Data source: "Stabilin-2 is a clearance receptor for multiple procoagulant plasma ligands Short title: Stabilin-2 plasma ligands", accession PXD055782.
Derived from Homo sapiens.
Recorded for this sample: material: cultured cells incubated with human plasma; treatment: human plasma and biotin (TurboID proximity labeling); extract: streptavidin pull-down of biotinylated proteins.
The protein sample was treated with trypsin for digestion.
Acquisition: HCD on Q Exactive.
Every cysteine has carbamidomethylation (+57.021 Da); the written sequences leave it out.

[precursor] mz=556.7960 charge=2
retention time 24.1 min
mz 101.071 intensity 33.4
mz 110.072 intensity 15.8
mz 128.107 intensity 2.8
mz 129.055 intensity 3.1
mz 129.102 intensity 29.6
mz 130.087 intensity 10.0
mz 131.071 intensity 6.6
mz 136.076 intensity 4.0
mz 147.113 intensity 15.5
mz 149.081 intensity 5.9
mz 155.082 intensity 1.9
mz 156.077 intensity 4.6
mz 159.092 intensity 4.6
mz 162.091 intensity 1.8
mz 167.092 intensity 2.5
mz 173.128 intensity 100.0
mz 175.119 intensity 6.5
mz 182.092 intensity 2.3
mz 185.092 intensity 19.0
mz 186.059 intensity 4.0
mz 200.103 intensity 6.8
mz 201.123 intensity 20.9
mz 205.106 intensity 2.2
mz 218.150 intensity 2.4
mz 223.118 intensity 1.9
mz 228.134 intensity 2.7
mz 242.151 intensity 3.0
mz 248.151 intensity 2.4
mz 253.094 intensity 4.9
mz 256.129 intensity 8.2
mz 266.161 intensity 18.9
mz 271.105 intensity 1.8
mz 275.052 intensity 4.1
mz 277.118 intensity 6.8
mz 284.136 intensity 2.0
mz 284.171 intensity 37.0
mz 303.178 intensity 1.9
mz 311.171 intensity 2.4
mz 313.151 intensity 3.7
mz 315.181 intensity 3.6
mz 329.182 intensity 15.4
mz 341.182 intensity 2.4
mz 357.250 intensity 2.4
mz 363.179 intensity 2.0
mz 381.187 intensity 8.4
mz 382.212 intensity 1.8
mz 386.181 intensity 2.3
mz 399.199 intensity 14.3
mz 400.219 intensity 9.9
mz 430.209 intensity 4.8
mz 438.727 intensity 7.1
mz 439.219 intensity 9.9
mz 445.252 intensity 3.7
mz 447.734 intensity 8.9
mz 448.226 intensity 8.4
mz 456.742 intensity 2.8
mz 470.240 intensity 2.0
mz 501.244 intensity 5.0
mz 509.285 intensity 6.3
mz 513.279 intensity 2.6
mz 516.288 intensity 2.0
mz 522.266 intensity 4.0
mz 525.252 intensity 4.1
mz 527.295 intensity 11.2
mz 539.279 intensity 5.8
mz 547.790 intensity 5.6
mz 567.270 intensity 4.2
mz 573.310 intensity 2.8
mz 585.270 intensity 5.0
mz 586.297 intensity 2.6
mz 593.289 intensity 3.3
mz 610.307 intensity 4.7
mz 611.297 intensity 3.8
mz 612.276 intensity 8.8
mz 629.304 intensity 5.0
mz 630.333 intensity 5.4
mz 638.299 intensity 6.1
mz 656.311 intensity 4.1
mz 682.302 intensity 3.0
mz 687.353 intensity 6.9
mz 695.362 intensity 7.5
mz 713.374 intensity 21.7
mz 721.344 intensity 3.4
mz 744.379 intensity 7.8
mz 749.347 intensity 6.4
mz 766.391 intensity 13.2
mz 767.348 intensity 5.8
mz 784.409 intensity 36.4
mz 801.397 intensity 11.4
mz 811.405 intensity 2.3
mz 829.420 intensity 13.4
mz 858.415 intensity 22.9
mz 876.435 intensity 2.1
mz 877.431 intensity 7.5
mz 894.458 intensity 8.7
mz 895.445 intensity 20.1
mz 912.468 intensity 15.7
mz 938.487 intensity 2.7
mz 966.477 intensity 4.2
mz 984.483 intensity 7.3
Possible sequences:
1. SLQAWKDHK [almost certain, 99%]
Modifications: none
Molecular formula: C50H77N15O14
Bond coverage: 8 of 8
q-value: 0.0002
Protein match: Extracellular sulfatase Sulf-2 (SULF2, Q8IWU5)
Measured neutral mass: 1111.577 Da
Peak assignments: 147.113 -> y1+ +K; 284.171 -> y2+ +H; 399.199 -> y3+ +D; 527.295 -> y4+ +K; 713.374 -> y5+ +W; 784.409 -> y6+ +A; 912.468 -> y7+ +Q; 456.742 -> y7++; 513.279 -> y8++ +L; 201.123 -> b2+ +SL; 329.182 -> b3+ +Q; 400.219 -> b4+ +A; 586.297 -> b5+ +W; 829.420 -> b7+ +KD; 966.477 -> b8+ +H; 129.102 -> y1-H2O+; 130.087 -> y1-NH3+; 266.161 -> y2-H2O+; 381.187 -> y3-H2O+; 509.285 -> y4-H2O+; 695.362 -> y5-H2O+; 766.391 -> y6-H2O+; 894.458 -> y7-H2O+; 895.445 -> y7-NH3+; 447.734 -> y7-H2O++; 448.226 -> y7-NH3++; 311.171 -> b3-H2O+; 382.212 -> b4-H2O+; 811.405 -> b7-H2O+; 173.128 -> a2+; 938.487 -> a8+; 547.790 -> prec-H2O++; 200.103 -> QA internal; 242.151 -> LQ internal; 253.094 -> DH internal; 315.181 -> WK internal; 386.181 -> QAW internal; 430.209 -> WKD internal; 501.244 -> AWKD internal; 567.270 -> WKDH internal; 101.071 -> imm Q; 110.072 -> imm H; 159.092 -> imm W